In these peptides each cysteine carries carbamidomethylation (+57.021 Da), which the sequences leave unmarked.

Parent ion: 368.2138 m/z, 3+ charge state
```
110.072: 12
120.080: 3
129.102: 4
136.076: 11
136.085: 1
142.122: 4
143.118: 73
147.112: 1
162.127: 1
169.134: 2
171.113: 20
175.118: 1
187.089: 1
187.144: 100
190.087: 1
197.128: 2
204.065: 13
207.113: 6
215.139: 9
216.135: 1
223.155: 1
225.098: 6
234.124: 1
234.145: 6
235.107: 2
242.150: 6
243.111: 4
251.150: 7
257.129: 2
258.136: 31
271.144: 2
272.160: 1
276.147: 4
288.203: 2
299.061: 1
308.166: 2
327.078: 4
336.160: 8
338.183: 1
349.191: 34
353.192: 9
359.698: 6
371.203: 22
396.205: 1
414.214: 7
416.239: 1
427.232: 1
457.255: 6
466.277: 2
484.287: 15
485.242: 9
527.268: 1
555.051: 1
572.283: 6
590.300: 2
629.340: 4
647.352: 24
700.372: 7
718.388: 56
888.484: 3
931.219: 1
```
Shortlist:
#1 TLGIAYLHSK (confidence 99%)
Modified residues: none
Molecular formula: C51H83N13O14
Calculated monoisotopic mass: 1101.6182 Da
Share of listed intensity explained: 73%
Taxon: Homo sapiens
Order not shown by the fragments: T1-L2
Peaks accounted for: immonium H 110.072 | y1-18 129.102 | immonium Y 136.076 | int. LG-28 143.118 | y1 147.112 | int. LG 171.113 | a2 187.144 | b2-18 197.128 | int. AY-28 207.113 | b2 215.139 | y2-18 216.135 | int. LH-28 223.155 | int. HS 225.098 | y2 234.145 | int. AY 235.107 | int. GIA 242.150 | int. LH 251.150 | b3 272.160 | int. LHS 338.183 | y3-18 353.192 | y6^2 359.698 | y3 371.203 | int. YLH 414.214 | y7^2 416.239 | y4-18 466.277 | y4 484.287 | y5-18 629.340 | y5 647.352 | y6-18 700.372 | y6 718.388

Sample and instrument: Source organism: Homo sapiens. The fragmentation method was HCD.